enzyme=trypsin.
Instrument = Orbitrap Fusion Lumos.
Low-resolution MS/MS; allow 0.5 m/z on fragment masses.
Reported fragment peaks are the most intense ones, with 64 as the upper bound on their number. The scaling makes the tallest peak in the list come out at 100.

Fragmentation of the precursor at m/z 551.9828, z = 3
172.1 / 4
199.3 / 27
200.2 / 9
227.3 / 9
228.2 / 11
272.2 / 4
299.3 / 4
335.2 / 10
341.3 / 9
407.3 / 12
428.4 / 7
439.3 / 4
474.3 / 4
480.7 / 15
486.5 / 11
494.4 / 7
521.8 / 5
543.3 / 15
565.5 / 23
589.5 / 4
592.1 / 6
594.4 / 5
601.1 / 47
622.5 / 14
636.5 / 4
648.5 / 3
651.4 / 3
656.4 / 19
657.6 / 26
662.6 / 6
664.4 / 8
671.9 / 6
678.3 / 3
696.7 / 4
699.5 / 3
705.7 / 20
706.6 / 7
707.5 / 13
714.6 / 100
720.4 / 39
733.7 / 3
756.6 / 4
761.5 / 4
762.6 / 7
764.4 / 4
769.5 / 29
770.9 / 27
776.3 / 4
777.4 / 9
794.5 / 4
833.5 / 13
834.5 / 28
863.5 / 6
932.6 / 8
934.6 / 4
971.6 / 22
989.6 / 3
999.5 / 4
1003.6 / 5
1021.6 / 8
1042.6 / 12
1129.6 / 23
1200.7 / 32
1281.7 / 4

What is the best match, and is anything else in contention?
  IINIASAHGLVASPYK	99%

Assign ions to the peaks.
199.3 = a2 | 227.3 = b2 | 341.3 = b3 | 407.3 = y3 | 439.3 = b9²⁺ | 486.5 = y9²⁺ | 494.4 = y4 | 521.8 = y10²⁺ | 565.5 = y11²⁺ or y5 | 594.4 = b6-H2O | 601.1 = y12²⁺ | 648.5 = y13-H2O²⁺ | 657.6 = y13²⁺ | 664.4 = y6 | 714.6 = y14²⁺ | 770.9 = y15²⁺ | 777.4 = y7 | 834.5 = y8 | 971.6 = y9 | 1042.6 = y10 | 1129.6 = y11 | 1200.7 = y12

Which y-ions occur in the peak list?
y3, y4, y6, y7, y8, y9, y10, y11, y12, y13, y14 and y15.